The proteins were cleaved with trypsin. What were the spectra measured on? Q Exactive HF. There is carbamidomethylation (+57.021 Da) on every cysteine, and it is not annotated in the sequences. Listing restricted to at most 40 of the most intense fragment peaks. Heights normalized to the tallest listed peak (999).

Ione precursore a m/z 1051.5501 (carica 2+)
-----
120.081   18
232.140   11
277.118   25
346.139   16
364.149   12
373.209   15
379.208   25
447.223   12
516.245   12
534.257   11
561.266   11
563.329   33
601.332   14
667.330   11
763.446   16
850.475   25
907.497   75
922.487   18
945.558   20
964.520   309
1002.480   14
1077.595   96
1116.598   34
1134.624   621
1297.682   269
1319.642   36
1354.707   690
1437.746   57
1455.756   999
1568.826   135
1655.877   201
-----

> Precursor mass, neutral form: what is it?
Mass (neutral) 2101.086 Da, computed as (m/z − 1.00728) × 2.

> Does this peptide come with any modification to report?
None to report.

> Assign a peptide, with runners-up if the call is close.
GLFESITGYGLGGSSIALFGR (prob. 99%)

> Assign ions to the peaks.
mz,ion
232.140,y2
379.208,y3
563.329,y5
763.446,y7
850.475,y8
907.497,y9
964.520,y10
1077.595,y11
1134.624,y12
1297.682,y13
1354.707,y14
1455.756,y15
1568.826,y16
1655.877,y17
447.223,b4
534.257,b5
1437.746,y15-H2O
516.245,b5-H2O
277.118,int(FE)
346.139,int(FES-H2O)
364.149,int(FES)
120.081,imm. F

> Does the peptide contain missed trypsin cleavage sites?
Missed sites: 0.